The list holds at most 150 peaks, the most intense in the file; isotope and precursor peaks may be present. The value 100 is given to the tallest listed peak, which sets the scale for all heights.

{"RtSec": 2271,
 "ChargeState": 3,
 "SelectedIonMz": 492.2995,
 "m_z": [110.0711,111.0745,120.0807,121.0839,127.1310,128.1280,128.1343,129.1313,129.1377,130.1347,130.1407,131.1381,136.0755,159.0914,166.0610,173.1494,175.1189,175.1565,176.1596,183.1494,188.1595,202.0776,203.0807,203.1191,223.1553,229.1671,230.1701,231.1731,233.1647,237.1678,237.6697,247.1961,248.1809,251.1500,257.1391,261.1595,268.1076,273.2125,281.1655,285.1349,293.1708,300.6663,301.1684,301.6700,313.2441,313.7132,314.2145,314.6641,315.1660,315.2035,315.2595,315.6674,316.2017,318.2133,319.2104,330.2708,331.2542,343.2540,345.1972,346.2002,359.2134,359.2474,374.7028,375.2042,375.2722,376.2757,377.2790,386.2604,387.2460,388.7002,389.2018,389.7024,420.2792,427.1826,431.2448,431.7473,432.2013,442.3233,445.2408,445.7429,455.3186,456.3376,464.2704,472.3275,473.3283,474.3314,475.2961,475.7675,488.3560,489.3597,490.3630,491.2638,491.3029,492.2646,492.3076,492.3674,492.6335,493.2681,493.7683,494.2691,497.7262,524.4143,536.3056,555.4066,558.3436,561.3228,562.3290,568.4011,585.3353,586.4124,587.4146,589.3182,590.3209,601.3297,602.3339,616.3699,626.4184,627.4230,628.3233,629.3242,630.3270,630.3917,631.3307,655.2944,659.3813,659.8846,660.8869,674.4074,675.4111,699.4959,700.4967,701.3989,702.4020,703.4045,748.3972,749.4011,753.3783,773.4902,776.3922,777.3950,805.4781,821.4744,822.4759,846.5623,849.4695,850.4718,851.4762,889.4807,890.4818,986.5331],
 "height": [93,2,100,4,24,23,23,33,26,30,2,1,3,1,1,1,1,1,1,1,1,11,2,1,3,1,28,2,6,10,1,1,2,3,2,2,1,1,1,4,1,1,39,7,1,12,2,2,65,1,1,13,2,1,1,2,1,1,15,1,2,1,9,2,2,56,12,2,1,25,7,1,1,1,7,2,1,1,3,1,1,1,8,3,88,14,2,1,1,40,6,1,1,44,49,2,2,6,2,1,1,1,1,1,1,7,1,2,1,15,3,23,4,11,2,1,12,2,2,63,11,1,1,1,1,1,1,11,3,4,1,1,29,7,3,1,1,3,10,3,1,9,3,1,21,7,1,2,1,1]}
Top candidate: (tmt)-DFHFILPK(tmt)
Reliability: confident, 99%
Chemical formula: C67[13C]8H113N13[15N]2O15 | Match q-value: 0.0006
Annotated peaks: 110.07 imm. H, 111.07 imm. H isotope, 120.08 imm. F, 121.08 imm. F isotope, 127.13 reporter ion, 128.13 reporter ion, 128.13 reporter ion, 129.13 reporter ion, 129.14 reporter ion, 130.13 reporter ion, 130.14 reporter ion, 131.14 reporter ion, 230.17 tag ion, 231.17 tag ion isotope, 233.16 internal FI-CO, 237.17 y2++, 237.67 y2++ isotope, 257.14 internal FH-CO, 261.16 internal FI, 285.13 internal FH, 315.17 b3++, 315.67 b3++ isotope, 345.20 b1, 346.20 b1 isotope, 359.25 y1-NH3, 376.28 y1, 377.28 y1 isotope, 388.70 b4++, 389.20 b4++ isotope, 389.70 b4++ 2nd isotope, 432.20 internal FHF, 445.24 b5++, 445.74 b5++ isotope, 455.32 y2-H2O, 464.27 a2, 473.33 y2, 474.33 y2 isotope, 568.40 y3-H2O, 586.41 y3, 587.41 y3 isotope, 601.33 a3, 602.33 a3 isotope, 629.32 b3, 630.33 b3 isotope, 631.33 b3 2nd isotope, 699.50 y4, 700.50 y4 isotope, 748.40 a4, 749.40 a4 isotope, 776.39 b4, 777.40 b4 isotope, 846.56 y5, 889.48 b5, 890.48 b5 isotope

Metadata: Sample organism: Chryseobacterium sp. P567. Sample conditions: strain: WX1; material: cells; time: 24 h; medium: doxycycline degradation medium. Enzymatic digestion was performed using trypsin. Instrument used: Orbitrap Exploris 480. Fragmentation used: HCD.